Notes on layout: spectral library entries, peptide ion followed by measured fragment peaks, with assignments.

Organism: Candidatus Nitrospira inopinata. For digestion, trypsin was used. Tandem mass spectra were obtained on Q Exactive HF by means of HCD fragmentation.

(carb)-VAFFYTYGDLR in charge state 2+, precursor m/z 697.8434
(98.600, 2);
(103.055, 1);
(111.045, 2);
(112.088, 1) [R-NH3 immonium];
(114.941, 2);
(115.087, 36) [a1+];
(120.081, 66) [F immonium];
(131.071, 2);
(133.086, 25);
(136.076, 7) [Y immonium];
(137.060, 1);
(143.082, 60) [b1+];
(143.118, 2);
(155.071, 1);
(156.113, 1);
(158.093, 2) [y1-NH3+];
(171.113, 5);
(175.119, 14) [y1+];
(177.113, 6);
(186.124, 1) [a2+];
(191.118, 6) [internal-AF-CO];
(195.123, 2);
(214.119, 100) [b2+];
(219.113, 5) [internal-AF];
(237.124, 2) [internal-YT-CO];
(239.149, 2);
(247.108, 1) [internal-YT-H2O];
(265.119, 3) [internal-YT];
(267.150, 14) [internal-FF-CO];
(271.177, 4) [y2-NH3+];
(273.161, 1);
(283.145, 4) [internal-FY-CO];
(283.175, 2);
(288.204, 81) [y2+];
(295.145, 7) [internal-FF];
(298.188, 1);
(311.140, 3) [internal-FY];
(318.182, 3);
(321.160, 1);
(327.202, 2);
(333.193, 13) [a3+];
(336.120, 3) [internal-YGD];
(361.188, 40) [b3+];
(366.182, 3) [internal-AFF];
(371.229, 1);
(386.203, 1) [y3-NH3+];
(394.177, 3) [internal-FYT-H2O];
(403.231, 4) [y3+];
(412.187, 2) [internal-FYT];
(435.212, 1) [y7-H2O++];
(437.168, 2) [internal-TYGD];
(443.226, 2) [y4-NH3+];
(460.252, 10) [y4+];
(508.256, 5) [b4+];
(541.246, 1);
(600.231, 1);
(606.289, 3) [y5-NH3+];
(623.316, 16) [y5+];
(680.338, 1);
(706.353, 1) [y6-H2O+];
(707.338, 2) [y6-NH3+];
(724.364, 34) [y6+];
(869.416, 4) [y7-H2O+];
(870.407, 2) [y7-NH3+];
(887.427, 60) [y7+];
(990.470, 1);
(1016.486, 3) [y8-H2O+];
(1034.496, 49) [y8+];
(1181.566, 13) [y9+];
(1252.603, 16) [y10+]
Probability correct: 0.90

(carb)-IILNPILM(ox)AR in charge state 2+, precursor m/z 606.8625
(84.045, 2);
(84.082, 6);
(84.103, 3);
(85.011, 2);
(86.097, 100) [L/I immonium];
(87.045, 15);
(89.060, 30);
(101.072, 5);
(103.040, 7);
(106.443, 3);
(110.072, 8);
(115.087, 7);
(116.071, 5);
(117.012, 7);
(120.081, 19);
(122.366, 3);
(127.087, 9);
(129.103, 31) [a1+];
(131.071, 4);
(133.086, 30);
(136.076, 8);
(143.082, 8);
(157.097, 41) [b1+];
(161.238, 3);
(171.113, 2);
(173.056, 3);
(173.092, 18);
(175.119, 14) [y1+];
(177.113, 8);
(181.122, 3);
(183.150, 5);
(185.166, 2);
(199.181, 11);
(200.140, 4);
(210.026, 3);
(211.107, 2);
(212.103, 3);
(213.124, 3);
(215.139, 3);
(226.119, 7);
(227.176, 11);
(228.135, 30);
(239.149, 3);
(242.150, 17);
(242.186, 4) [a2+];
(244.130, 6);
(246.157, 13) [y2+];
(249.112, 3);
(255.218, 5);
(262.152, 3);
(265.101, 6);
(270.182, 39) [b2+];
(272.173, 4);
(277.380, 2);
(283.175, 2);
(285.157, 2);
(288.204, 3);
(299.171, 5);
(303.412, 13);
(303.909, 2);
(304.165, 3);
(313.188, 2);
(313.225, 3);
(318.145, 6);
(338.149, 5);
(341.219, 33) [internal-ILN];
(343.197, 2);
(358.710, 7) [y6++];
(361.184, 3);
(379.410, 2);
(383.265, 4) [b3+];
(389.183, 6);
(398.705, 3);
(506.276, 6) [y4+];
(517.273, 5);
(557.764, 2);
(583.251, 3);
(600.277, 3);
(619.361, 3) [y5+];
(628.302, 2);
(645.335, 4);
(652.414, 31) [y6-CH4SO+];
(662.324, 6);
(701.395, 5);
(716.413, 32) [y6+];
(758.416, 8);
(766.458, 20) [y7-CH4SO+];
(783.970, 4);
(784.470, 5);
(814.477, 4);
(830.459, 11) [y7+];
(836.449, 2);
(841.420, 5);
(869.427, 3);
(871.498, 4);
(872.519, 3);
(879.540, 10) [y8-CH4SO+];
(927.565, 4);
(943.545, 5) [y8+];
(970.565, 3)
Probability correct: 0.90